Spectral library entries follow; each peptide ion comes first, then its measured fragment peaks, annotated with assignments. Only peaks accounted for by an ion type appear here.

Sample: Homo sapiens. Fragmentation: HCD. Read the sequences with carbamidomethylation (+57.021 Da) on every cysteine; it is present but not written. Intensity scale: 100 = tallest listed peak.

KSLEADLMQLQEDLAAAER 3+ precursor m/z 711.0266
mz 101.071, height 31, ion immonium Q
mz 102.055, height 9, ion immonium E
mz 104.053, height 44, ion immonium M
mz 158.093, height 3, ion y1-NH3
mz 173.129, height 5, ion internal-SL-CO
mz 175.119, height 27, ion y1
mz 185.128, height 3, ion internal-LA
mz 201.087, height 6, ion internal-EA
mz 201.124, height 12, ion internal-SL
mz 214.155, height 6, ion internal-QL-CO
mz 215.139, height 4, ion internal-LE-CO
mz 225.123, height 8, ion internal-LE-H2O
mz 229.118, height 10, ion internal-DL
mz 240.098, height 4, ion internal-QE-H2O
mz 242.150, height 21, ion internal-QL
mz 243.134, height 9, ion internal-LE
mz 245.077, height 5, ion internal-ED
mz 258.109, height 10, ion internal-QE
mz 260.107, height 15, ion internal-MQ
mz 287.135, height 4, ion y2-NH3
mz 300.155, height 6, ion internal-ADL
mz 304.162, height 7, ion y2
mz 316.113, height 4, ion internal-EAD
mz 329.218, height 3, ion b3
mz 330.166, height 3, ion internal-SLE
mz 353.182, height 5, ion internal-LQE-H2O
mz 355.125, height 5, ion internal-QED-H2O
mz 358.172, height 3, ion y3-NH3
mz 370.209, height 3, ion internal-QLQ
mz 371.192, height 5, ion internal-LQE
mz 373.136, height 7, ion internal-QED
mz 373.190, height 6, ion internal-LMQ
mz 375.199, height 22, ion y3
mz 429.201, height 6, ion internal-LEAD
mz 444.728, height 4, ion b8++
mz 446.236, height 48, ion y4
mz 458.261, height 9, ion b4
mz 486.219, height 6, ion internal-LQED
mz 488.219, height 3, ion internal-DLMQ
mz 492.741, height 14, ion y9-H2O++
mz 500.246, height 4, ion y5-NH3
mz 508.758, height 9, ion b9++
mz 517.273, height 76, ion y5
mz 529.299, height 8, ion b5
mz 565.299, height 4, ion b10++
mz 613.314, height 4, ion y11-H2O++
mz 613.812, height 4, ion y11-H2O++ M+1
mz 626.315, height 4, ion b6-H2O
mz 630.358, height 52, ion y6
mz 644.325, height 28, ion b6
mz 693.851, height 4, ion b12++
mz 729.417, height 5, ion a7
mz 739.401, height 8, ion b7-H2O
mz 745.384, height 68, ion y7
mz 757.410, height 79, ion b7
mz 856.416, height 12, ion y8-H2O
mz 860.459, height 3, ion a8
mz 870.433, height 5, ion b8-H2O
mz 874.427, height 100, ion y8
mz 888.450, height 53, ion b8
mz 984.474, height 11, ion y9-H2O
mz 985.461, height 28, ion y9-NH3
mz 998.494, height 6, ion b9-H2O
mz 999.487, height 8, ion b9-NH3
mz 1002.485, height 71, ion y9
mz 1016.509, height 68, ion b9
mz 1111.579, height 3, ion b10-H2O
mz 1112.568, height 3, ion b10-NH3
mz 1115.570, height 32, ion y10
mz 1129.592, height 21, ion b10
mz 1226.603, height 5, ion y11-NH3
mz 1240.615, height 3, ion b11-NH3
mz 1243.633, height 4, ion y11
mz 1501.725, height 3, ion b13
ID confidence: very strong

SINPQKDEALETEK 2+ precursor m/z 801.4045
mz 129.103, height 12, ion y1-H2O
mz 130.087, height 9, ion y1-NH3
mz 147.113, height 17, ion y1
mz 173.129, height 54, ion a2
mz 184.108, height 1, ion internal-NP-CO
mz 198.124, height 2, ion internal-PQ-CO
mz 201.124, height 34, ion b2
mz 212.104, height 1, ion internal-NP
mz 226.119, height 19, ion internal-PQ
mz 228.134, height 2, ion internal-IN
mz 258.146, height 10, ion y2-H2O
mz 276.156, height 12, ion y2
mz 315.167, height 20, ion b3
mz 340.162, height 6, ion internal-NPQ
mz 354.215, height 10, ion internal-PQK
mz 377.204, height 28, ion y3
mz 488.236, height 5, ion y4-H2O
mz 506.247, height 15, ion y4
mz 586.794, height 2, ion y10-H2O++
mz 595.796, height 6, ion y10++
mz 598.286, height 1, ion internal-PQKDE
mz 619.330, height 9, ion y5
mz 635.323, height 10, ion y11-H2O++
mz 644.327, height 100, ion y11++
mz 669.325, height 5, ion internal-PQKDEA
mz 690.368, height 10, ion y6
mz 692.348, height 8, ion y12-H2O++
mz 692.837, height 18, ion y12-NH3++
mz 701.347, height 54, ion y12++
mz 783.393, height 10, ion b7
mz 792.402, height 10, ion precursor-H2O++
mz 792.896, height 19, ion precursor-NH3++
mz 819.409, height 11, ion y7
mz 916.426, height 5, ion y8-H2O
mz 934.439, height 34, ion y8
mz 983.480, height 7, ion b9
mz 1062.532, height 26, ion y9
mz 1096.565, height 4, ion b10
mz 1173.562, height 5, ion y10-NH3
mz 1190.590, height 8, ion y10
mz 1225.611, height 5, ion b11
mz 1226.611, height 5, ion b11 M+1
mz 1287.646, height 57, ion y11
mz 1326.645, height 2, ion b12
mz 1384.663, height 2, ion y12-NH3
ID confidence: very strong

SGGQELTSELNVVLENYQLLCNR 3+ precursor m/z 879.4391
mz 197.129, height 7, ion internal-LT-H2O
mz 199.071, height 6, ion internal-SE-H2O
mz 215.139, height 31, ion internal-LT
mz 217.082, height 8, ion internal-SE
mz 228.133, height 11, ion internal-LN
mz 243.134, height 27, ion internal-EL
mz 258.109, height 10, ion internal-QE
mz 289.162, height 29, ion y2
mz 318.129, height 7, ion internal-TSE
mz 324.192, height 6, ion internal-VLE-H2O
mz 330.139, height 12, ion b4
mz 342.204, height 7, ion internal-VLE
mz 357.176, height 12, ion internal-ELN
mz 432.168, height 11, ion y3-NH3
mz 449.194, height 100, ion y3
mz 459.181, height 26, ion b5
mz 545.254, height 12, ion y4-NH3
mz 562.276, height 88, ion y4
mz 572.269, height 32, ion b6
mz 645.318, height 8, ion a7
mz 655.300, height 9, ion b7-H2O
mz 658.339, height 36, ion y5-NH3
mz 673.311, height 8, ion b7
mz 675.357, height 80, ion y5
mz 803.419, height 100, ion y6
mz 966.482, height 66, ion y7
mz 1002.475, height 32, ion b10
mz 1063.497, height 11, ion y8-NH3
mz 1080.525, height 95, ion y8
mz 1116.508, height 57, ion b11
mz 1192.550, height 31, ion y9-NH3
mz 1209.565, height 84, ion y9
mz 1215.592, height 65, ion b12
mz 1305.637, height 28, ion y10-NH3
mz 1314.665, height 25, ion b13
mz 1322.662, height 100, ion y10
mz 1421.716, height 47, ion y11
ID confidence: very strong